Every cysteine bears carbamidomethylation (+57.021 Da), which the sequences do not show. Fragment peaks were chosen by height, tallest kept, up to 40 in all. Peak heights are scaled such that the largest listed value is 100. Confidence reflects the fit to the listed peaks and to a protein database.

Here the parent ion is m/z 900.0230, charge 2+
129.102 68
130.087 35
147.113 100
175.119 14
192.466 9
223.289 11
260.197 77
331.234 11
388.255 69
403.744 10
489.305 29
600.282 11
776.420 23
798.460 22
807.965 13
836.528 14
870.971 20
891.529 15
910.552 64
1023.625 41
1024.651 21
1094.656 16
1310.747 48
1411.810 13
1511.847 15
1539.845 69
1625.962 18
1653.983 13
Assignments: 147.113 (y1) | 260.197 (y2) | 1539.845 (b15) | 388.255 (y4) | 129.102 (y1-H2O) | 910.552 (b8) | 1310.747 (b12) | 1023.625 (b9) | 130.087 (y1-NH3) | 489.305 (y5) | 776.420 (y8) | 1094.656 (b10) | 1511.847 (a15) | 1411.810 (b13) | 331.234 (y3)
Match: VALRTQQIIASETGAIK, probability 99%
Modified residues: none | Molecular formula: C78H139N23O25 | Theoretical neutral mass: 1798.0312 Da | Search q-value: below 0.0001 | Protein: Methylmalonyl-CoA mutase, large subunit (mut, A0A060HUM7) | Taxon: Nitrososphaera viennensis | Measured neutral mass: 1798.031 Da | Residues whose order the peaks leave open: V1-I8, S11-E12

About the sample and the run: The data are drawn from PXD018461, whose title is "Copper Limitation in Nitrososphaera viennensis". organism=Nitrososphaera viennensis EN76. Sample details: strain: EN76; material: cells; treatment: copper limitation (TETA chelator); time: 13 days; extract: TRIzol protein extract. Enzyme: trypsin. The peptides were measured on Q Exactive Plus. The software merged each recognised isotope cluster into one peak at charge 1.